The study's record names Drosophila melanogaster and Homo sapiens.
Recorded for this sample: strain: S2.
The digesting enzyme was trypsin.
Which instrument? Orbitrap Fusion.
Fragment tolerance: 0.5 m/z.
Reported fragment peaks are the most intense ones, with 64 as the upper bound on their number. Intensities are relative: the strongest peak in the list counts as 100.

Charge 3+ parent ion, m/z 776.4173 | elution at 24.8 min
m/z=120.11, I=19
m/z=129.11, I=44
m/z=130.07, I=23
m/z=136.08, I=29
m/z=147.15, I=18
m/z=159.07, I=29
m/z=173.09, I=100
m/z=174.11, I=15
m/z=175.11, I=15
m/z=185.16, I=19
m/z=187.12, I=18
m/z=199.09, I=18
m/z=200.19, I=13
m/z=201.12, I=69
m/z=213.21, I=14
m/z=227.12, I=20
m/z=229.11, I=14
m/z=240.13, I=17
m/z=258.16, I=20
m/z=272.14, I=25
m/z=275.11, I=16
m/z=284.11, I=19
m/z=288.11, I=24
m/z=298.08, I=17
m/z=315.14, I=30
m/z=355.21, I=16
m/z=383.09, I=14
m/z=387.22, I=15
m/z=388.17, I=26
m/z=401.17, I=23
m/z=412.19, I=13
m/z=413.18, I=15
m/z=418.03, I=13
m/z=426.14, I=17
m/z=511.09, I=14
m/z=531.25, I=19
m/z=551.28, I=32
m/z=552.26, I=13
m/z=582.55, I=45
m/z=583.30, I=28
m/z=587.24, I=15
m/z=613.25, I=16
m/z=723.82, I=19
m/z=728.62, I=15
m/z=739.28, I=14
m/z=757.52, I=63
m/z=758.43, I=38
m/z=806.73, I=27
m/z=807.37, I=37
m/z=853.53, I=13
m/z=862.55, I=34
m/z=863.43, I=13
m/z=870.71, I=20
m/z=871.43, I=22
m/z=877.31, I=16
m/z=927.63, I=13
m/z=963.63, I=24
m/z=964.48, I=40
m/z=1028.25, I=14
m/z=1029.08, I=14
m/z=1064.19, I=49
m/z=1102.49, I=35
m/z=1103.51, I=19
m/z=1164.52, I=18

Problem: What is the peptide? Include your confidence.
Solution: SIAEWQVGPEKPQNIVYLQK (confidence 99%)

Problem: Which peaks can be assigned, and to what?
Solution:
m/z 173.09: a2
m/z 201.12: b2
m/z 757.52: y13^2
m/z 1064.19: y18^2
m/z 129.11: y1-H2O
m/z 964.48: y16^2
m/z 807.37: y14^2
m/z 1102.49: y9
m/z 551.28: y4
m/z 136.08: Imm-Y
m/z 159.07: Imm-W
m/z 388.17: y3
m/z 272.14: b3
m/z 401.17: b4
m/z 871.43: b8
m/z 258.16: y2-NH3
m/z 1103.51: y9 13C
m/z 147.15: y1
m/z 613.25: b11^2
m/z 275.11: y2
m/z 587.24: b5
m/z 383.09: b4-H2O
m/z 552.26: y4 13C

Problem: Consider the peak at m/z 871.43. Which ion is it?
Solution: What appears at m/z 871.43 is b8, namely the first 8 residues (SIAEWQVG), charge 1+.

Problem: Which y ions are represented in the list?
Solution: y1, y2, y3, y4, y9, y13, y14, y16 and y18.